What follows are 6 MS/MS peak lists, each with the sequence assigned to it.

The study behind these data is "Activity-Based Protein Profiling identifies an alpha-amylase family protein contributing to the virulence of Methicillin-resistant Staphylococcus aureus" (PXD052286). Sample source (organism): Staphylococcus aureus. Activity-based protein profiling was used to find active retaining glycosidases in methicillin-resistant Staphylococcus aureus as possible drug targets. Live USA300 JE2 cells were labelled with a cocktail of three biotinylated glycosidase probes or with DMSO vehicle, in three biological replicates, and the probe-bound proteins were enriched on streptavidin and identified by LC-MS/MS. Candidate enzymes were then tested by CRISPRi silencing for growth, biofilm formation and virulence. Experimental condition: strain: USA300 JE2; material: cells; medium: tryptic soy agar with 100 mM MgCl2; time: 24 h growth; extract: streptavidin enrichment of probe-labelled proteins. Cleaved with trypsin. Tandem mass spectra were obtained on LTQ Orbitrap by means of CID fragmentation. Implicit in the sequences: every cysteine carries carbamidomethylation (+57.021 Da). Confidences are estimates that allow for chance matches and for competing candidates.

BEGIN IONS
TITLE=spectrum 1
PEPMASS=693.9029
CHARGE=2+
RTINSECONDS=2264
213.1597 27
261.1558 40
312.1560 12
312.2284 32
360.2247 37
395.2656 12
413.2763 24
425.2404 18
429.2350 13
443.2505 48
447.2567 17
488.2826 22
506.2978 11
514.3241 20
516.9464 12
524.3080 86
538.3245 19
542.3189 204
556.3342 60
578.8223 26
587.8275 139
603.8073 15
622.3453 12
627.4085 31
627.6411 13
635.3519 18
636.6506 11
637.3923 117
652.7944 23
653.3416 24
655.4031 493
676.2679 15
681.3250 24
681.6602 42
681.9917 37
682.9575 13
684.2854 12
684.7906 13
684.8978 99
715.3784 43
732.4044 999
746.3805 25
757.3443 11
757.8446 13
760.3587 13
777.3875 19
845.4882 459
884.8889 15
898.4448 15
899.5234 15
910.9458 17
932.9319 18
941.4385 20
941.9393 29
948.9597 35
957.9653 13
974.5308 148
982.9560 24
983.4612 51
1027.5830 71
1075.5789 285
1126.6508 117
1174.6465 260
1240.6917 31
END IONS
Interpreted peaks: 261.1558 (y2+ +NK) | 360.2247 (y3+ +V) | 488.2826 (y4+ +Q) | 635.3519 (y5+ +F) | 732.4044 (y6+ +P) | 845.4882 (y7+ +I) | 974.5308 (y8+ +E) | 1075.5789 (y9+ +T) | 1174.6465 (y10+ +V) | 587.8275 (y10++) | 213.1597 (b2+ +IV) | 312.2284 (b3+ +V) | 413.2763 (b4+ +T) | 542.3189 (b5+ +E) | 655.4031 (b6+ +I) | 899.5234 (b8+ +PF) | 1027.5830 (b9+ +Q) | 1126.6508 (b10+ +V) | 1240.6917 (b11+ +N) | 715.3784 (y6-NH3+) | 578.8223 (y10-H2O++) | 395.2656 (b4-H2O+) | 524.3080 (b5-H2O+) | 637.3923 (b6-H2O+) | 514.3241 (a5+) | 627.4085 (a6+) | 684.8978 (precursor-H2O++) | 429.2350 (internal VVTE) | 443.2505 (internal VTEI)
Best match: IVVTEIPFQVNK
Posterior probability: 0.99
Other contenders: none in contention
Error: -0.4 ppm; Bond coverage: 10 of 11; Measured neutral mass: 1385.791 Da; Order taken from the database: I1-V2

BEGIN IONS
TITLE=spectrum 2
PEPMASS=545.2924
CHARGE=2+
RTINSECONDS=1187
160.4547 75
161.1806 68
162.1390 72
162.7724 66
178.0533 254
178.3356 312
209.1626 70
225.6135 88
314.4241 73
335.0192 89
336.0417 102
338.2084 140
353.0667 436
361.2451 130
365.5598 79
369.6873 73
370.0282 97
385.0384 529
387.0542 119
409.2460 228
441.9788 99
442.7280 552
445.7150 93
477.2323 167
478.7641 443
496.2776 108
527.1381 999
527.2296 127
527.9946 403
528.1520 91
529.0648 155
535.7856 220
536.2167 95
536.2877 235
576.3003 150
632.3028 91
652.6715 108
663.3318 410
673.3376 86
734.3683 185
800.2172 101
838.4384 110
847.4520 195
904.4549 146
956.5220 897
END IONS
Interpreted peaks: 477.2323 (y4+) | 576.3003 (y5+ +V) | 663.3318 (y6+ +S) | 734.3683 (y7+ +A) | 847.4520 (y8+ +L) | 338.2084 (b3-H2O+) | 409.2460 (b4-H2O+) | 496.2776 (b5-H2O+) | 838.4384 (b8-H2O+) | 536.2877 (precursor-H2O++)
Best match: EILASVNESK
Posterior probability: 0.99
Other contenders: none in contention
Error: -1.0 ppm; Bond coverage: 5 of 9; Measured neutral mass: 1088.570 Da; Order taken from the database: E1-I2, N7-K10

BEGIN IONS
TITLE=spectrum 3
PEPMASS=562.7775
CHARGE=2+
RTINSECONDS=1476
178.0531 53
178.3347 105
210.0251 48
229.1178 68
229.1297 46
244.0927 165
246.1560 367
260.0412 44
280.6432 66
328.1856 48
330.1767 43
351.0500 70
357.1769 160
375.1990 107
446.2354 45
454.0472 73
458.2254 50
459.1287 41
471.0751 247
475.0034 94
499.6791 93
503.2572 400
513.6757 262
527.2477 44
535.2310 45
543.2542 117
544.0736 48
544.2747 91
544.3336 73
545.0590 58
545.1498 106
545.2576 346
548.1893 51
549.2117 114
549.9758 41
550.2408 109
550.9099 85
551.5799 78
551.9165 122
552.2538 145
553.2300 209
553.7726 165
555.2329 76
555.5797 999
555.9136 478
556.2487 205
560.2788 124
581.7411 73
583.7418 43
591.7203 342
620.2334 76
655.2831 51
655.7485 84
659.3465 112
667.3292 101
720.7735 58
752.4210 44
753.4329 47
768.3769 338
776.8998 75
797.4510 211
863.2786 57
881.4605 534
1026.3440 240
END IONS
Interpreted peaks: 667.3292 (y5+) | 768.3769 (y6+ +T) | 881.4605 (y7+ +L) | 244.0927 (b2+ +NE) | 357.1769 (b3+ +L) | 458.2254 (b4+ +T) | 553.7726 (precursor-H2O++)
Best match: NELTYDELK
Posterior probability: 0.90
Other contenders: none in contention
Error: +0.6 ppm; Bond coverage: 3 of 8; Measured neutral mass: 1123.540 Da; Order taken from the database: N1-E2, Y5-K9

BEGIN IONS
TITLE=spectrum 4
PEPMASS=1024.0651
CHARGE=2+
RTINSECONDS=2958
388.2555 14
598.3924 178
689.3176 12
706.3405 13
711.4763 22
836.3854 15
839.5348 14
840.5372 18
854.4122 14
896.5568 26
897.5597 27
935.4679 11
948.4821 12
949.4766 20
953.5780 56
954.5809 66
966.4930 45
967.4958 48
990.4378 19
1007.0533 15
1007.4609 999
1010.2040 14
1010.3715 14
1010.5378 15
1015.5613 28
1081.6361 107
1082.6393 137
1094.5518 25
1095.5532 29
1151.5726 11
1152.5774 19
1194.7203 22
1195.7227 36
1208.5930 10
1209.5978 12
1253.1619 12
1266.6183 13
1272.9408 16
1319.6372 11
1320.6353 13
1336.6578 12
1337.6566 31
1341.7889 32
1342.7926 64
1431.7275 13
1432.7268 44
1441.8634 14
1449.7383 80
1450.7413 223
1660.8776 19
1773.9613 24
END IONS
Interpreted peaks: 388.2555 (y3+ +LQK) | 598.3924 (y5+ +PL) | 711.4763 (y6+ +I) | 839.5348 (y8+ +GA) | 896.5568 (y9+ +G) | 953.5780 (y10+ +G) | 1081.6361 (y12+ +GA) | 1194.7203 (y13+ +I) | 1341.7889 (y14+ +F) | 706.3405 (b6+) | 966.4930 (b8+ +FI) | 1094.5518 (b10+ +GA) | 1151.5726 (b11+ +G) | 1208.5930 (b12+ +G) | 1336.6578 (b14+ +GA) | 1449.7383 (b15+ +I) | 689.3176 (b6-NH3+) | 836.3854 (b7-NH3+) | 948.4821 (b8-H2O+) | 1319.6372 (b14-NH3+) | 1431.7275 (b15-H2O+) | 897.5597 (y9+ M+1) | 954.5809 (y10+ M+1) | 967.4958 (b8+ M+1) | 1082.6393 (y12+ M+1) | 1095.5532 (b10+ M+1) | 1209.5978 (b12+ M+1) | 1320.6353 (b14-NH3+ M+1)
Best match: QVTDYVFIGAGGGAIPLLQK
Posterior probability: 0.90
Other contenders: none in contention
Error: +0.3 ppm; Bond coverage: 9 of 19; Source protein: Probable malate:quinone oxidoreductase 2 (mqo2, P65424); Taxon: Staphylococcus aureus; Measured neutral mass: 2046.116 Da; Order taken from the database: Q1-V6, G9-A10, G13-A14, P16-L17, L18-K20

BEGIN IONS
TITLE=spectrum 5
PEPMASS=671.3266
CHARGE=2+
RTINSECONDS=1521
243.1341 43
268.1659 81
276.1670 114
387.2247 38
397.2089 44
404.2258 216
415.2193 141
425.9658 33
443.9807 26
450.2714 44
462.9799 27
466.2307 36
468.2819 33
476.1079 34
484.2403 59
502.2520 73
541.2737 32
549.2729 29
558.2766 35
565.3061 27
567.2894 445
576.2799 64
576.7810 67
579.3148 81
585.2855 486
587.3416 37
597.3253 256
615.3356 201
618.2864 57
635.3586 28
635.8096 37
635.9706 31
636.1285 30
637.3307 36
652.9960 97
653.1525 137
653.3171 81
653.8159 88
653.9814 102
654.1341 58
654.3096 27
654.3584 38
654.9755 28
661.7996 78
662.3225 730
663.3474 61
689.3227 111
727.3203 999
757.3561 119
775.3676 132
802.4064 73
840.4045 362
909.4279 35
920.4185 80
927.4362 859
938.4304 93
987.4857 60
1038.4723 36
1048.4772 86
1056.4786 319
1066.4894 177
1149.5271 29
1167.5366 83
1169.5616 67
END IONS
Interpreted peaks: 276.1670 (y2+ +TR) | 404.2258 (y3+ +Q) | 567.2894 (y4+ +Y) | 727.3203 (y5+ +C) | 840.4045 (y6+ +L) | 927.4362 (y7+ +S) | 1056.4786 (y8+ +E) | 1169.5616 (y9+ +L) | 585.2855 (y9++) | 635.8096 (y10++ +T) | 415.2193 (b4+) | 502.2520 (b5+ +S) | 615.3356 (b6+ +L) | 775.3676 (b7+ +C) | 938.4304 (b8+ +Y) | 1066.4894 (b9+ +Q) | 1167.5366 (b10+ +T) | 549.2729 (y4-H2O+) | 909.4279 (y7-H2O+) | 1038.4723 (y8-H2O+) | 576.2799 (y9-H2O++) | 268.1659 (b3-H2O+) | 397.2089 (b4-H2O+) | 484.2403 (b5-H2O+) | 597.3253 (b6-H2O+) | 757.3561 (b7-H2O+) | 920.4185 (b8-H2O+) | 1048.4772 (b9-H2O+) | 1149.5271 (b10-H2O+) | 387.2247 (a4+) | 587.3416 (a6+) | 662.3225 (precursor-H2O++) | 243.1341 (internal LE) | 576.7810 (y9-H2O++ M+1)
Best match: ATLESLCYQTR
Posterior probability: 0.99
Other contenders: none in contention
Error: -0.6 ppm; Bond coverage: 10 of 10; Source protein: Glycerol kinase (glpK, P63741); Taxon: Staphylococcus aureus; Measured neutral mass: 1340.639 Da; Order taken from the database: none

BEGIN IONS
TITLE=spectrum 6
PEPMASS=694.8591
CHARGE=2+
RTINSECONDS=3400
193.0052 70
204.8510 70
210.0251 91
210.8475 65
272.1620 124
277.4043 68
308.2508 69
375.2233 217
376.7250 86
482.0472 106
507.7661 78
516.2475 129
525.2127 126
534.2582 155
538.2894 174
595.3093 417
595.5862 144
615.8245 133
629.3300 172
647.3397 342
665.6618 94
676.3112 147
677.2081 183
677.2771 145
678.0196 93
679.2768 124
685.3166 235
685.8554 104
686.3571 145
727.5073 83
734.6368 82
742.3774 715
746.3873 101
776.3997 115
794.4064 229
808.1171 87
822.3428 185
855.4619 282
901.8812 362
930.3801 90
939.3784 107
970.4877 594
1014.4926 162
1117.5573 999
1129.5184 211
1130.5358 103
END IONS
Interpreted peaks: 375.2233 (y3+ +DLK) | 538.2894 (y4+ +Y) | 595.3093 (y5+ +G) | 742.3774 (y6+ +F) | 855.4619 (y7+ +L) | 970.4877 (y8+ +D) | 1117.5573 (y9+ +F) | 615.8245 (y10++ +I) | 272.1620 (b3+ +TGI) | 534.2582 (b5+ +FD) | 647.3397 (b6+ +L) | 794.4064 (b7+ +F) | 1014.4926 (b9+ +GY) | 1129.5184 (b10+ +D) | 516.2475 (b5-H2O+) | 629.3300 (b6-H2O+) | 776.3997 (b7-H2O+) | 685.8554 (precursor-H2O++) | 686.3571 (precursor-H2O++ M+1)
Best match: TGIFDLFGYDLK
Posterior probability: 0.99
Other contenders: none in contention
Error: +0.9 ppm; Bond coverage: 9 of 11; Measured neutral mass: 1387.704 Da; Order taken from the database: T1-G2, L11-K12